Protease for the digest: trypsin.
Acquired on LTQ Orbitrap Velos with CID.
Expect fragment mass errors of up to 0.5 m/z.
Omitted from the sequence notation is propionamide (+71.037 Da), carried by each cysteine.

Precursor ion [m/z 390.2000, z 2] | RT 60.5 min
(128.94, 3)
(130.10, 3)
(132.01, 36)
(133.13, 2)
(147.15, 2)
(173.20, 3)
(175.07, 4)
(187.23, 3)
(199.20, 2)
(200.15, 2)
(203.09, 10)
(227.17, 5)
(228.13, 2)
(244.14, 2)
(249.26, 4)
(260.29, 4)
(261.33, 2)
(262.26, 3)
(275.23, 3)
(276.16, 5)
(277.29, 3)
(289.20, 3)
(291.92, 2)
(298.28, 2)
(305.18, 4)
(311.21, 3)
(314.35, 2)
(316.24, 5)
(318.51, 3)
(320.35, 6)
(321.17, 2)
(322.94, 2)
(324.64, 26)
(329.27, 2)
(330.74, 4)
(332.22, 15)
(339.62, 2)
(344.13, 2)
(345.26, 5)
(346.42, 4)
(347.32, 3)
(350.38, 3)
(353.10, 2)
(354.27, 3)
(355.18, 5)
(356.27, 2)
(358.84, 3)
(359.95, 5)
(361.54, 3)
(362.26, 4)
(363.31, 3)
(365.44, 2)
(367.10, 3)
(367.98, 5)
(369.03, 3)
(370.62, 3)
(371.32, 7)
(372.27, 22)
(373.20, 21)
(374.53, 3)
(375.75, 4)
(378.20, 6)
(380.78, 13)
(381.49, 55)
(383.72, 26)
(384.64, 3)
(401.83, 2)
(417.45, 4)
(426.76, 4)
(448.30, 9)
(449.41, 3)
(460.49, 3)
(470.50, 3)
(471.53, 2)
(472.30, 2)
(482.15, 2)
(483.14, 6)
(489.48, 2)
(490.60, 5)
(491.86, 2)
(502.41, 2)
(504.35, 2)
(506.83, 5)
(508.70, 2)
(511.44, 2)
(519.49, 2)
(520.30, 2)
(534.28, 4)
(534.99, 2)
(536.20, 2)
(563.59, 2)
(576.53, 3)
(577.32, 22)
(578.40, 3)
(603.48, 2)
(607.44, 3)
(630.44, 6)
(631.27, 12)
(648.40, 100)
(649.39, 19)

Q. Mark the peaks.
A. y1+ +L 132.01 | y2+ +A 203.09 | y3+ +E 332.22 | b2+ +TA 173.20 | b4+ +FQ 448.30 | b5+ +E 577.32 | b6+ +A 648.40 | b6-NH3+ 631.27 | precursor-H2O++ 381.49 | b4+ iso1 449.41 | b5+ iso1 578.40 | b6+ iso1 649.39

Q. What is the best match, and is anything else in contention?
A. TAFQEAL (95%)

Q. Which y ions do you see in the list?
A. y1, y2 and y3.

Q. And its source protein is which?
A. Thioredoxin (TXN, P10599), residues 9 to 15.

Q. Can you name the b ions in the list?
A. b2, b4, b5 and b6.